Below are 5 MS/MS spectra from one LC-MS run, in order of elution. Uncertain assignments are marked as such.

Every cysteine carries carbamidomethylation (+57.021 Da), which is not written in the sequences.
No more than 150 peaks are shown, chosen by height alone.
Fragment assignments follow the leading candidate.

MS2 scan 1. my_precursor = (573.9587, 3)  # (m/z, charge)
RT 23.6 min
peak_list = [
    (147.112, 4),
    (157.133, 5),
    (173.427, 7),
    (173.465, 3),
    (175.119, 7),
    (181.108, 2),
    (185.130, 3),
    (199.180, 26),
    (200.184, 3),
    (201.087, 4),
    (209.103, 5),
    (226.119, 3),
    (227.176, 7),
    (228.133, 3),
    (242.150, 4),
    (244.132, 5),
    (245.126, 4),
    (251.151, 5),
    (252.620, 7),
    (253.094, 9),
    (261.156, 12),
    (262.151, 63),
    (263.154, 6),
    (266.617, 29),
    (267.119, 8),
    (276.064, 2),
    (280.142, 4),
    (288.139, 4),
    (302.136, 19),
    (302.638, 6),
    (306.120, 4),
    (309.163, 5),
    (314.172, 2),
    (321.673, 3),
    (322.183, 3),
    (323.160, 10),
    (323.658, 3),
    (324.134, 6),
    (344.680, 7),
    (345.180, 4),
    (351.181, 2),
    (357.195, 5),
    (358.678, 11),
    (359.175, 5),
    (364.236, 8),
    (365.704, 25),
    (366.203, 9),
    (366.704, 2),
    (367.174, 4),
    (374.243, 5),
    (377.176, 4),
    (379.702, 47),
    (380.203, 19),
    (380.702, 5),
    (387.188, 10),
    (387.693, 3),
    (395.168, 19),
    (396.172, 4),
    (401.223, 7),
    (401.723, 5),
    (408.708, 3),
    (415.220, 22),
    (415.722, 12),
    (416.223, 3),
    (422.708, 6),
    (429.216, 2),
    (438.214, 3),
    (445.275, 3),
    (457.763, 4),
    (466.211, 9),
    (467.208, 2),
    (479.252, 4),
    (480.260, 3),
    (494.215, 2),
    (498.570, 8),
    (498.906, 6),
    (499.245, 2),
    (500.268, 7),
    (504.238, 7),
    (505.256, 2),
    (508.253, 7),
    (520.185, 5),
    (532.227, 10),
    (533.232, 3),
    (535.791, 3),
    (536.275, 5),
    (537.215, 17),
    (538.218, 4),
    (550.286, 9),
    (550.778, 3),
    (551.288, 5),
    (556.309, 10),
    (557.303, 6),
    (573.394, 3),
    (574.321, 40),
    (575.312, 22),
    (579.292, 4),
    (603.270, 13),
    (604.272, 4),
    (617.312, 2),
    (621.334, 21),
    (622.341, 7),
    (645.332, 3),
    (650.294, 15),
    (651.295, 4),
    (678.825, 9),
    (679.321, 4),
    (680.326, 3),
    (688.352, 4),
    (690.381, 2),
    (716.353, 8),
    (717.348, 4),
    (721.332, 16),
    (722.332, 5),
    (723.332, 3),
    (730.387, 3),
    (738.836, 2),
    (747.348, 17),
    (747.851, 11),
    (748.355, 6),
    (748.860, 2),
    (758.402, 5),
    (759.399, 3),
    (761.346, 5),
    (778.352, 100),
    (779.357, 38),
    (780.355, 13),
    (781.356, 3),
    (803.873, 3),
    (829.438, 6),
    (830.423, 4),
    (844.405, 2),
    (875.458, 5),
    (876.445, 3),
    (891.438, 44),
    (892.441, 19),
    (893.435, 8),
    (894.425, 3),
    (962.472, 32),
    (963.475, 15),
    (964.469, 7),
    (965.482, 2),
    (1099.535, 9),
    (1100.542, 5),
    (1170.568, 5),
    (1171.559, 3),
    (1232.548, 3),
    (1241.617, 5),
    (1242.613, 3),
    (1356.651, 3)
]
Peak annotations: 157.133 (int(AI-CO)), 175.119 (y1), 181.108 (int(AH-CO)), 185.130 (int(AI)), 199.180 (a2), 200.184 (a2 iso1), 209.103 (int(AH)), 227.176 (b2), 242.150 (int(AIG)), 245.126 (y2-NH3), 251.151 (int(LH)), 253.094 (int(HD)), 262.151 (y2), 263.154 (y2 iso1), 276.064 (int(CD)), 280.142 (int(AAH)), 351.181 (int(AAHA)), 364.236 (b3), 377.176 (y3), 379.702 (b7++), 380.203 (b7++ iso1), 380.702 (b7++ iso2), 395.168 (int(HDAA)), 396.172 (int(HDAA) iso1), 415.220 (b8++), 415.722 (b8++ iso1), 416.223 (b8++ iso2), 498.570 (y14+++), 498.906 (y14+++ iso1), 499.245 (y14+++ iso2), 500.268 (b10++), 520.185 (y4-NH3), 535.791 (b11++), 537.215 (y4), 538.218 (y4 iso1), 621.334 (b6), 622.341 (b6 iso1), 650.294 (y5), 651.295 (y5 iso1), 678.825 (y13++), 679.321 (y13++ iso1), 721.332 (y6), 722.332 (y6 iso1), 723.332 (y6 iso2), 738.836 (y14-NH3++), 747.348 (y14++), 747.851 (y14++ iso1), 748.355 (y14++ iso2), 748.860 (y14++ iso3), 758.402 (b7), 759.399 (b7 iso1), 778.352 (y7), 779.357 (y7 iso1), 780.355 (y7 iso2), 781.356 (y7 iso3), 829.438 (b8), 891.438 (y8), 892.441 (y8 iso1), 962.472 (y9), 963.475 (y9 iso1), 1099.535 (y10), 1100.542 (y10 iso1), 1170.568 (y11), 1241.617 (y12), 1242.613 (y12 iso1), 1356.651 (y13)
Matches:
1) ILHDAAHAIGAICDSR	0.99
Intensity explained: 60%; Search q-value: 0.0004; Measured neutral mass: 1718.854 Da

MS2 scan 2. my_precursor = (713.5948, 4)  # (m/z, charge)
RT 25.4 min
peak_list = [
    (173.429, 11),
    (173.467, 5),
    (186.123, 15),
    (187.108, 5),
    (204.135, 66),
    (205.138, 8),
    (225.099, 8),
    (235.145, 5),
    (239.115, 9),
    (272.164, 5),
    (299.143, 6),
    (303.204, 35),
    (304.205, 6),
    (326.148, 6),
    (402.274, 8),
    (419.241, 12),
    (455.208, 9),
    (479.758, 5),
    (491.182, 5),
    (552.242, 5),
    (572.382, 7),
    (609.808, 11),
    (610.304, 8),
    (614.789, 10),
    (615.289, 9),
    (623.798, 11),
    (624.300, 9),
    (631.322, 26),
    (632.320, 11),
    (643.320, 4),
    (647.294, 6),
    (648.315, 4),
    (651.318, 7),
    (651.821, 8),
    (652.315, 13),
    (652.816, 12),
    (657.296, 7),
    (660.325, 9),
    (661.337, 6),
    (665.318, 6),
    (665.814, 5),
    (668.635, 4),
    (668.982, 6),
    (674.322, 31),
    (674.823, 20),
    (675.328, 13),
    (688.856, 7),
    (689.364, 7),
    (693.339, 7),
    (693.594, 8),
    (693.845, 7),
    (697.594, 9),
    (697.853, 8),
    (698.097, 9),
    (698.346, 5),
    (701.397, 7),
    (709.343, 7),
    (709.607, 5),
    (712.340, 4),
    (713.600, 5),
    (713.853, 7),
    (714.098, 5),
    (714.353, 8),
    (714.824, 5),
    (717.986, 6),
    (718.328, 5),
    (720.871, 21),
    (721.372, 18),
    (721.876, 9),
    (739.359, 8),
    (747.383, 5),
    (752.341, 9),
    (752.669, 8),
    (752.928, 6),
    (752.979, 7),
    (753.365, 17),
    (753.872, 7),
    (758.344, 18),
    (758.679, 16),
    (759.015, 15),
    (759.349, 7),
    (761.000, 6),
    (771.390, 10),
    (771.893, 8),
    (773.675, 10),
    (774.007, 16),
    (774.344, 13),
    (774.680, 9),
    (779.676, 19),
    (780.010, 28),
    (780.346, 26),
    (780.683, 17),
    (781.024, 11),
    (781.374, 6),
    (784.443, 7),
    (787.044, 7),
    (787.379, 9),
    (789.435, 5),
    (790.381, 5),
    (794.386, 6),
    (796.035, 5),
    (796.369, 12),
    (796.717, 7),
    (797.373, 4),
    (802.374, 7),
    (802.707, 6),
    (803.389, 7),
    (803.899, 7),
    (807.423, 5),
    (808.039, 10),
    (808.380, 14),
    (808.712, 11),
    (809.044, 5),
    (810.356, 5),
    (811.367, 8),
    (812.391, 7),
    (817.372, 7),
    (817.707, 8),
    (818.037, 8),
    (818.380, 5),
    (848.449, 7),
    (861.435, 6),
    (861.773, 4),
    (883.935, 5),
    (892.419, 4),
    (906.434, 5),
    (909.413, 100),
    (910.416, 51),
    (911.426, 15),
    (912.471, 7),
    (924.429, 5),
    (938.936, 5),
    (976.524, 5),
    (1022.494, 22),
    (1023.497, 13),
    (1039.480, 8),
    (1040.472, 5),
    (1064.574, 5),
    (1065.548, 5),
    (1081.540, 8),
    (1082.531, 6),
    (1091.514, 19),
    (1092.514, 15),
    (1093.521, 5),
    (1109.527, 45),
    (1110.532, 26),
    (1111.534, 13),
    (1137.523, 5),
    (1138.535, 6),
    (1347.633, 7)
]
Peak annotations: 186.123 (y2-H2O), 187.108 (y2-NH3), 204.135 (y2), 205.138 (y2 iso1), 225.099 (int(SH)), 235.145 (a2), 239.115 (int(HT)), 303.204 (y3), 304.205 (y3 iso1), 326.148 (int(SHT)), 402.274 (y4), 419.241 (b3), 455.208 (b7++), 479.758 (y9-H2O++), 491.182 (int(PDYD)), 572.382 (y6), 614.789 (b10-H2O++), 615.289 (b10-H2O++ iso1), 623.798 (b10++), 624.300 (b10++ iso1), 631.322 (b5), 632.320 (b5 iso1), 648.315 (y17+++), 665.318 (b11-H2O++), 665.814 (b11-H2O++ iso1), 668.635 (b16+++), 674.322 (b11++), 674.823 (b11++ iso1), 675.328 (b11++ iso2), 697.594 (prec-CH4SO++++), 709.343 (prec-NH3++++), 713.600 (prec++++), 713.853 (prec++++ iso1), 714.098 (prec++++ iso2), 714.353 (prec++++ iso3), 771.390 (y14-CH4SO++), 771.893 (y14-CH4SO++ iso1), 779.676 (b19+++), 780.010 (b19+++ iso1), 780.346 (b19+++ iso2), 780.683 (b19+++ iso3), 794.386 (b6), 796.369 (b13++), 803.389 (y14++), 817.372 (b20+++), 817.707 (b20+++ iso1), 818.037 (b20+++ iso2), 848.449 (y8), 906.434 (y16-H2O++), 909.413 (b7), 910.416 (b7 iso1), 911.426 (b7 iso2), 976.524 (y9), 1022.494 (b8), 1023.497 (b8 iso1), 1081.540 (a9), 1091.514 (b9-H2O), 1092.514 (b9-H2O iso1), 1093.521 (b9-H2O iso2), 1109.527 (b9), 1110.532 (b9 iso1), 1111.534 (b9 iso2), 1347.633 (b11)
Matches:
1) VYRPDYDISHTPM[Oxidation]FHQM[Oxidation]EGLVVGK	0.99
Intensity explained: 58%; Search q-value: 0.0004; Measured neutral mass: 2850.350 Da

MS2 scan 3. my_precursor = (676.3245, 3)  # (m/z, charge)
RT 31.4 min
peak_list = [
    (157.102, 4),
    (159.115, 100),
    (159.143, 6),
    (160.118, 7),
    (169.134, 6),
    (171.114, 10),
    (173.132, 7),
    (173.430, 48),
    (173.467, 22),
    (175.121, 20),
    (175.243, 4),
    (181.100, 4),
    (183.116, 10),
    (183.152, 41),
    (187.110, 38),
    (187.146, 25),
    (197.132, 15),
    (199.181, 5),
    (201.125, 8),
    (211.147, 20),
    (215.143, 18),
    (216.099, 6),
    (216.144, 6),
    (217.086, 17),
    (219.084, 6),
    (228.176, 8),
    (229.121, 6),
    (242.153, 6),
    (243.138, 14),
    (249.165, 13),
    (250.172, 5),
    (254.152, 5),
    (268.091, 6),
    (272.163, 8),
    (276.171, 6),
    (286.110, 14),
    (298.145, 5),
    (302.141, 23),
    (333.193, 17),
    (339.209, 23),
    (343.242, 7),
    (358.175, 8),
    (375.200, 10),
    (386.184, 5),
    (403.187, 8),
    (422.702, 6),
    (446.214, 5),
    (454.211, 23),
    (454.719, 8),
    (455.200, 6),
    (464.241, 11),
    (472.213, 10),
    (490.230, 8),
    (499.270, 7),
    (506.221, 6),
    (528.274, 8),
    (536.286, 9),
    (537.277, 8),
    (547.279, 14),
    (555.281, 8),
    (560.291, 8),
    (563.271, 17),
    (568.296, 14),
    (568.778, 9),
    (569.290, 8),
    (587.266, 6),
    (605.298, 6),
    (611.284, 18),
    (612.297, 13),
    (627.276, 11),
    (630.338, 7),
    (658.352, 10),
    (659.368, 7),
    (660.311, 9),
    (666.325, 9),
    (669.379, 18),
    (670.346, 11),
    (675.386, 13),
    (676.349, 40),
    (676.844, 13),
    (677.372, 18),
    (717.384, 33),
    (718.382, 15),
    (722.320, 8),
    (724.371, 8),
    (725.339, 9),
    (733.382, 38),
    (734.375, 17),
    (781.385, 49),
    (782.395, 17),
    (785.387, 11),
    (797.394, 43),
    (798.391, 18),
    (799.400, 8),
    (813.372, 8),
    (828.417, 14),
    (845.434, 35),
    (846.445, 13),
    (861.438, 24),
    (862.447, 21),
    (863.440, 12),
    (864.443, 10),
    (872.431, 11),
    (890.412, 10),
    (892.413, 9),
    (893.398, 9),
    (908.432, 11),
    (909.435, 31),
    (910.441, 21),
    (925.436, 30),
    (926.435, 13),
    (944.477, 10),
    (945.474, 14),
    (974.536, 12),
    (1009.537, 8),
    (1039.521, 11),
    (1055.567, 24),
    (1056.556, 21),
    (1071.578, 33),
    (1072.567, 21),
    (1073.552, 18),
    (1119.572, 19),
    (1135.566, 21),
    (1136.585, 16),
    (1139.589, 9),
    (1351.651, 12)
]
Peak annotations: 159.115 (a2), 160.118 (a2 iso1), 175.121 (y1), 187.110 (b2), 276.171 (y2), 302.141 (b3), 333.193 (y3), 403.187 (b4), 472.213 (b5-H2O), 560.291 (y10++), 658.352 (y12-H2O++), 781.385 (y7), 782.395 (y7 iso1), 845.434 (y8-CH4SO), 863.440 (y16++), 890.412 (b9-H2O), 892.413 (y8-NH3), 909.435 (y8), 910.441 (y8 iso1), 1119.572 (y10)
Matches:
1) SVDTSM[Oxidation]GLTPLQGLM[Oxidation]MGTR	0.80
2) SVDTSM[Oxidation]GLTPLQGLMM[Oxidation]GTR	0.10
The fragments leave the site open.
Measured neutral mass: 2025.952 Da

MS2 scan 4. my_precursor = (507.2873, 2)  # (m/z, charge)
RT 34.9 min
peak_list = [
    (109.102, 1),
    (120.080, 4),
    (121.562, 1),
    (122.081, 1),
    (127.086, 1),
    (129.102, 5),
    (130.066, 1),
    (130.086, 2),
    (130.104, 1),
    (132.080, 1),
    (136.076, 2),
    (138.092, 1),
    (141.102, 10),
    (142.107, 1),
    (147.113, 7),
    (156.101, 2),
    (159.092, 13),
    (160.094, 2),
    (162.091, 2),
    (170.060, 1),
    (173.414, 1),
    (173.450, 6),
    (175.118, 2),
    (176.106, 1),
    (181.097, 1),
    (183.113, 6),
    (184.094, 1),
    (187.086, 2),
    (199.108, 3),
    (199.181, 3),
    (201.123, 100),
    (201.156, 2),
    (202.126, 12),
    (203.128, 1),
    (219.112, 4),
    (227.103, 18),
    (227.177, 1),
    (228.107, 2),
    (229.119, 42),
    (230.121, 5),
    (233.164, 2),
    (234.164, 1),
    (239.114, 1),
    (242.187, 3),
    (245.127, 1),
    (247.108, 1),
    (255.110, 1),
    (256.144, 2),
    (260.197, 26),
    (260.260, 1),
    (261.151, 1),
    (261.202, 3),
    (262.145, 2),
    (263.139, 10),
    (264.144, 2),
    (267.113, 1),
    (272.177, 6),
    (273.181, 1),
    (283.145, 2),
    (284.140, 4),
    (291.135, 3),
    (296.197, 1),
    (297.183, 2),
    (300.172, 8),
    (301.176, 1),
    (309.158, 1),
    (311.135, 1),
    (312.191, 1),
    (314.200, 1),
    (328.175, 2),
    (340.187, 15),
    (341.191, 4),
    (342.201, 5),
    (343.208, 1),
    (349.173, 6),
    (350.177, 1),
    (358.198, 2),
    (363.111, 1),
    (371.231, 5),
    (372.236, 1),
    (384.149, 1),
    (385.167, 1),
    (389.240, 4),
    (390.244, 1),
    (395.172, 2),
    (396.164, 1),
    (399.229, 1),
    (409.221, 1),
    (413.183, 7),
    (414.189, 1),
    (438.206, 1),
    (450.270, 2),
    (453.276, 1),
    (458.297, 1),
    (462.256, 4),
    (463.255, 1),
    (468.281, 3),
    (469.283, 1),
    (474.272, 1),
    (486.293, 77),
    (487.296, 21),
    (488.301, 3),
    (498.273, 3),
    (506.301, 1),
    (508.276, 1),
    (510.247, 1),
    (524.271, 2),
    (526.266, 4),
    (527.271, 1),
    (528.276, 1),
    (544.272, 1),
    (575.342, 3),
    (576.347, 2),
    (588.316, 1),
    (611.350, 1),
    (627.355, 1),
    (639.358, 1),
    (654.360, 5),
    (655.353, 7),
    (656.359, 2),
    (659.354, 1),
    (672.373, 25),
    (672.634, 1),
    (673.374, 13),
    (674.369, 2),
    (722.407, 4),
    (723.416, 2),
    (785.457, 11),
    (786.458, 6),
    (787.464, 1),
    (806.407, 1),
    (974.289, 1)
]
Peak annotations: 129.102 (y1-H2O), 130.086 (y1-NH3), 130.104 (y1-H2O iso1), 147.113 (y1), 159.092 (Imm-W), 160.094 (Imm-W iso1), 199.108 (int(PE-CO)), 199.181 (int(LL-CO)), 201.123 (a2), 202.126 (a2 iso1), 203.128 (a2 iso2), 227.103 (int(PE)), 227.177 (int(LL)), 228.107 (int(PE) iso1), 229.119 (b2), 230.121 (b2 iso1), 242.187 (y2-H2O), 256.144 (int(WP-CO)), 260.197 (y2), 261.202 (y2 iso1), 272.177 (int(LW-CO)), 273.181 (int(LW-CO) iso1), 284.140 (int(WP)), 300.172 (int(LW)), 301.176 (int(LW) iso1), 328.175 (y5-NH3++), 340.187 (int(PEL)), 341.191 (int(PEL) iso1), 342.201 (b3), 343.208 (b3 iso1), 371.231 (y3-H2O), 372.236 (y3-H2O iso1), 389.240 (y3), 390.244 (y3 iso1), 395.172 (int(WPE-H2O)), 413.183 (int(WPE)), 414.189 (int(WPE) iso1), 468.281 (y4-H2O), 469.283 (y4-H2O iso1), 486.293 (y4), 487.296 (y4 iso1), 488.301 (y4 iso2), 526.266 (int(LWPE)), 527.271 (int(LWPE) iso1), 654.360 (y5-H2O), 672.373 (y5), 673.374 (y5 iso1), 785.457 (y6), 786.458 (y6 iso1), 787.464 (y6 iso2)
Matches:
1) DLLWPELK	0.99
Intensity explained: 77%; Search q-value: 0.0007; Measured neutral mass: 1012.560 Da

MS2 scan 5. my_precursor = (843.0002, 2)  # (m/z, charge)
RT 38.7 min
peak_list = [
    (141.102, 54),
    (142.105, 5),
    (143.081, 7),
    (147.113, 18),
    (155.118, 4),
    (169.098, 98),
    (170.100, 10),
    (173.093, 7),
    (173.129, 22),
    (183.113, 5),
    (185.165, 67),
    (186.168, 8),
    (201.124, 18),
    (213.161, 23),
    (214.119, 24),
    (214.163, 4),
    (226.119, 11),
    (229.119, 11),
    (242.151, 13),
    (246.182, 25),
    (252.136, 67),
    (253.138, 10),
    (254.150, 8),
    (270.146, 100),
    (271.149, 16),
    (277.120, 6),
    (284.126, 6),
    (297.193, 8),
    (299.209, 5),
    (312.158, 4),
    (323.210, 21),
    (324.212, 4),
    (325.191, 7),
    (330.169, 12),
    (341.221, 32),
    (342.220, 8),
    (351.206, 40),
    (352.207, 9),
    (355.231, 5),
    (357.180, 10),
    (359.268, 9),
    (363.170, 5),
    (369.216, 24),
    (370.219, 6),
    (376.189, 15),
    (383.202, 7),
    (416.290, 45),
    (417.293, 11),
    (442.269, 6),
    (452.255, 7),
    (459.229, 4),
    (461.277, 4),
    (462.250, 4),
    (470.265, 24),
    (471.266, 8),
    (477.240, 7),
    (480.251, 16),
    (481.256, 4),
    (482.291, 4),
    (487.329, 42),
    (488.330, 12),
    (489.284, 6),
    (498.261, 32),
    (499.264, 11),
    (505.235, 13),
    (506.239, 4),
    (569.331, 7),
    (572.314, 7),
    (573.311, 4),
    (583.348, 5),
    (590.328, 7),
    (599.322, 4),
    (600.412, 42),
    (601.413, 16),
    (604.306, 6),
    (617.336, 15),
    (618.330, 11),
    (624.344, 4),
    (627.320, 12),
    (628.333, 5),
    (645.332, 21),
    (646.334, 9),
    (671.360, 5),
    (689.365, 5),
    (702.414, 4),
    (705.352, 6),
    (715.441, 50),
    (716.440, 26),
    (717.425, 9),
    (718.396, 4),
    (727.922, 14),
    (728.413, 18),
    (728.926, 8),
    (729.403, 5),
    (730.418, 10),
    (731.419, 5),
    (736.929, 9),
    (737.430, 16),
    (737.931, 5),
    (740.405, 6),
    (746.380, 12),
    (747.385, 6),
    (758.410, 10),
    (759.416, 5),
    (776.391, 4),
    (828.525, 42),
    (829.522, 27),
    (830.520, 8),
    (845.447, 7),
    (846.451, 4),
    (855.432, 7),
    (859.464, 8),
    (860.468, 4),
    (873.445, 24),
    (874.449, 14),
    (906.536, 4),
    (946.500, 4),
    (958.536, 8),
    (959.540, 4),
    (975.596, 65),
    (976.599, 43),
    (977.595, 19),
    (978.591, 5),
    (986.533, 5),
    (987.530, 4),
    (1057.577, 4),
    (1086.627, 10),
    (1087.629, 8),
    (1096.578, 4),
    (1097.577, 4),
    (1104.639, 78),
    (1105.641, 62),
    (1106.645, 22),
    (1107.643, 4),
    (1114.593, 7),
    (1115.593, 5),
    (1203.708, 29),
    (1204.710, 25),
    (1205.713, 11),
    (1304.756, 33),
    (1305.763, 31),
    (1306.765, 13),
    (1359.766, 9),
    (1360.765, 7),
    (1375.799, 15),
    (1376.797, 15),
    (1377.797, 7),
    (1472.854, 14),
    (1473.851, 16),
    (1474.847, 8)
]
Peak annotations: 147.113 (y1), 185.165 (a2), 186.168 (a2 iso1), 213.161 (b2), 214.163 (b2 iso1), 242.151 (int(IAG)), 246.182 (y2), 252.136 (int(PAT-H2O)), 253.138 (int(PAT-H2O) iso1), 270.146 (int(PAT)), 271.149 (int(PAT) iso1), 312.158 (int(TVE-H2O)), 330.169 (int(TVE)), 341.221 (int(AGLV)), 357.180 (int(DIAG)), 359.268 (y3), 369.216 (int(VPAT)), 370.219 (int(VPAT) iso1), 376.189 (int(VEF)), 416.290 (y4), 417.293 (y4 iso1), 477.240 (int(TVEF)), 487.329 (y5), 488.330 (y5 iso1), 498.261 (int(PATVE)), 499.264 (int(PATVE) iso1), 505.235 (int(EFID)), 506.239 (int(EFID) iso1), 600.412 (y6), 601.413 (y6 iso1), 645.332 (int(PATVEF)), 646.334 (int(PATVEF) iso1), 715.441 (y7), 716.440 (y7 iso1), 727.922 (y14-H2O++), 728.413 (y14-NH3++), 736.929 (y14++), 737.430 (y14++ iso1), 737.931 (y14++ iso2), 828.525 (y8), 829.522 (y8 iso1), 830.520 (y8 iso2), 975.596 (y9), 976.599 (y9 iso1), 977.595 (y9 iso2), 978.591 (y9 iso3), 1086.627 (y10-H2O), 1087.629 (y10-H2O iso1), 1104.639 (y10), 1105.641 (y10 iso1), 1106.645 (y10 iso2), 1107.643 (y10 iso3), 1203.708 (y11), 1204.710 (y11 iso1), 1205.713 (y11 iso2), 1304.756 (y12), 1305.763 (y12 iso1), 1306.765 (y12 iso2), 1375.799 (y13), 1376.797 (y13 iso1), 1377.797 (y13 iso2), 1472.854 (y14), 1473.851 (y14 iso1), 1474.847 (y14 iso2)
Matches:
1) IVPATVEFIDIAGLVK	0.99
Intensity explained: 64%; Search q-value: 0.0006; Measured neutral mass: 1683.986 Da

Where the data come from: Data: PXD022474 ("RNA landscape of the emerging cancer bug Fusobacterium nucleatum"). Species of origin: Fusobacterium nucleatum subsp. nucleatum ATCC 23726. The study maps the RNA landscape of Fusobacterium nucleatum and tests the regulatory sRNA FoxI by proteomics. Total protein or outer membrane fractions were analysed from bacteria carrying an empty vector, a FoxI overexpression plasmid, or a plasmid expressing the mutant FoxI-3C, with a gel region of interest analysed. Proteins alkylated, acetone precipitated and trypsin digested; peptides desalted and analysed by nano LC-MS/MS on an Orbitrap Fusion with PicoView ion source. Sample conditions: strain: ATCC 23726. Proteins were subjected to digestion with trypsin. Instrument: Orbitrap Fusion, HCD.